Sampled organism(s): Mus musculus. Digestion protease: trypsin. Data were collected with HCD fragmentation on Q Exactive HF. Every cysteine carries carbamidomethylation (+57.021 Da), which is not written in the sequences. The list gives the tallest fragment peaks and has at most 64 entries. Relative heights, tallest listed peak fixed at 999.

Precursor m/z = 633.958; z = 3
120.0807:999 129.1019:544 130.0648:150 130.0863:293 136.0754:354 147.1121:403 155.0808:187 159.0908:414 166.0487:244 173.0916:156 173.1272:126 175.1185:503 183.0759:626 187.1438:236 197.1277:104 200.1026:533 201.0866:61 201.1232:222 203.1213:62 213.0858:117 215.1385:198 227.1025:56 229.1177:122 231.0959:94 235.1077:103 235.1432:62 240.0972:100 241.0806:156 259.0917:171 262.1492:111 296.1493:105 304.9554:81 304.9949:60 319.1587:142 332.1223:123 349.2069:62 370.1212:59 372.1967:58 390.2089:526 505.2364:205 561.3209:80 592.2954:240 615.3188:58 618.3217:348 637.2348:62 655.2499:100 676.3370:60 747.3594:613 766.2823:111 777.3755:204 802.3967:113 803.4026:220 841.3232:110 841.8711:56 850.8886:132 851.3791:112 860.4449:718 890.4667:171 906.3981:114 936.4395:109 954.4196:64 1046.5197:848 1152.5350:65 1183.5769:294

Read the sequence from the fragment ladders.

For the precursor at m/z 633.958 in charge state 3+, the neutral mass is 1898.852 Da.

y ions in order from the C-terminus, measured from water plus a proton (19.018):
y1 175.1185: +156.1007 = R
y2 262.1492: +87.0307 = S
y3 390.2089: +128.0597 = Q
y4 505.2364: +115.0275 = D
y5 618.3217: +113.0853 = L/I
y6 747.3594: +129.0377 = E
y7 860.4449: +113.0855 = L/I
y8 1046.5197: +186.0748 = W
y9 1183.5769: +137.0572 = H
Whole peptide (MH+) minus the last y ion: 716.28 = a gap of unknown composition

So far the sequence reads [716.28 Da]HWLELDQSR, with masses in place of the unread parts. Mass does not tell L from I, so L stands for either.

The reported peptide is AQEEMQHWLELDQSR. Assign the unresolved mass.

The gap of 716.28 is AQEEMQ, calculated 716.280.
The peptide's calculated mass is 1898.858 Da.

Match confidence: very high, 99%
Labelled peaks: 159.0908 Imm-W; 175.1185 y1; 183.0759 b2-NH3; 200.1026 b2; 201.1232 int(LD-CO); 229.1177 int(LD); 231.0959 int(EE-CO); 241.0806 int(EE-H2O); 259.0917 int(EE); 262.1492 y2; 372.1967 y3-H2O; 390.2089 y3; 505.2364 y4; 592.2954 y9^2; 618.3217 y5; 747.3594 y6; 841.8711 y13-H2O^2; 850.8886 y13^2; 860.4449 y7; 906.3981 y14-NH3^2; 1046.5197 y8; 1183.5769 y9